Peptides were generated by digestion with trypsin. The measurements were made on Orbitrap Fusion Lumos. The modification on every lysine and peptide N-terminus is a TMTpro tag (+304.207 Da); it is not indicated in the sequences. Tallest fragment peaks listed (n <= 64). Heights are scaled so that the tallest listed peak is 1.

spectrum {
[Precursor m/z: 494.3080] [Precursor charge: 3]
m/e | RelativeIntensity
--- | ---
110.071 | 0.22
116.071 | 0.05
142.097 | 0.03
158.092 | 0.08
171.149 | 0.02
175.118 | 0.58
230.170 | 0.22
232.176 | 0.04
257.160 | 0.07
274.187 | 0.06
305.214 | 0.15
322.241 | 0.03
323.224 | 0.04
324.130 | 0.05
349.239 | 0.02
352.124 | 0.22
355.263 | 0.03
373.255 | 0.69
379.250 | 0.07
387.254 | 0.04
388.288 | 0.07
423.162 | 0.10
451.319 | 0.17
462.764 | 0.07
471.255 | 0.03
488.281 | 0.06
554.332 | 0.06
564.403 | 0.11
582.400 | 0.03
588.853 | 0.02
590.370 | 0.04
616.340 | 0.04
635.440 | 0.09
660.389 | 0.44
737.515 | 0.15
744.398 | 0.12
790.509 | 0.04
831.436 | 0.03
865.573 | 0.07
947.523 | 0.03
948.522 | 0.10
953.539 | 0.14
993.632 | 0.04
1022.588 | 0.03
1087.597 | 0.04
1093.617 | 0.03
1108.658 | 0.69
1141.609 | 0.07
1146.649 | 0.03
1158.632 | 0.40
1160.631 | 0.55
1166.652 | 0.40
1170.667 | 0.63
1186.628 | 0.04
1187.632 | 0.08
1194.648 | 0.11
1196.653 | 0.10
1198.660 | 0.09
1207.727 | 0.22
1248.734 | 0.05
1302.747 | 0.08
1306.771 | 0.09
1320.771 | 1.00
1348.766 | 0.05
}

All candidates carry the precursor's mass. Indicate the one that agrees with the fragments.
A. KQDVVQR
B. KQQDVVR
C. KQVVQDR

B fits best. Looking at matched b and y ions, we get 5 for A, 11 for B and 5 for C.

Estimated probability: 99%
Explained peaks:
y1-NH3: 158.092
y1: 175.118
y2-NH3: 257.160
y2: 274.187
whole tag: 305.214
y3: 373.255
y4-NH3: 471.255
y4: 488.281
y5: 616.340
b1: 737.515
y6: 744.398
b2: 865.573
b3: 993.632
b4: 1108.658
b5: 1207.727